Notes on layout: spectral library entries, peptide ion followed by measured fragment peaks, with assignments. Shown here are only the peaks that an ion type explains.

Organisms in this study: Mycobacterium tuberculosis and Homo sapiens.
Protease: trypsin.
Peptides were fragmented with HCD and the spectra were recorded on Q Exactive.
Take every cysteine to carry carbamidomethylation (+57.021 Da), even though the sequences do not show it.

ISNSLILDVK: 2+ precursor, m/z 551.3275
129.102	999	y1-H2O
130.086	410	y1-NH3
147.112	771	y1
173.128	805	a2
183.112	194	b2-H2O
201.123	687	b2
246.180	578	y2
315.166	330	b3
342.202	215	ILD internal
361.207	240	y3
384.191	212	b4-H2O
402.197	221	b4
474.291	406	y4
587.373	323	y5
787.494	208	y7
901.531	278	y8
988.567	461	y9
Reliability: 99%